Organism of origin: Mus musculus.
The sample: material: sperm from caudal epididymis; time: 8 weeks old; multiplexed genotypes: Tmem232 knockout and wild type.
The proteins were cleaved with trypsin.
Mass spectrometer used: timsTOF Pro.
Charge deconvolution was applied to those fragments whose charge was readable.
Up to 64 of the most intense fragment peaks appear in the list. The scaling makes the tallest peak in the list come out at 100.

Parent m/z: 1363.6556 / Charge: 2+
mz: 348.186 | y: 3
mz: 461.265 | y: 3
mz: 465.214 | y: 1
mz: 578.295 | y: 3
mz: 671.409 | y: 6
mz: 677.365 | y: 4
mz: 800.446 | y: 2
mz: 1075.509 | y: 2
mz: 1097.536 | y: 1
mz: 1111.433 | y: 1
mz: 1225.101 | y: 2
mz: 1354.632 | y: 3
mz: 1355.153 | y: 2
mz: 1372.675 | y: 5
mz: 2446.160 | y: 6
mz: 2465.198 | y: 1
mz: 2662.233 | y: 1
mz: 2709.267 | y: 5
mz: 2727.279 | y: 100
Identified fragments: y3 348.19; y4 461.27; y6 671.41; y7 800.45; y9 1075.51; y12 1372.68; b3 465.21; b4 578.30; b5 677.37; b8 1097.54; b10 1354.63; y20-H2O 2446.16; precursor-NH3(2+) 1355.15
Candidate peptides:
1. YVW[Oxidation]LVYEQEQPLSC[Carbamidomethyl]DEPILSNK [low]
Precursor neutral mass: 2725.297 Da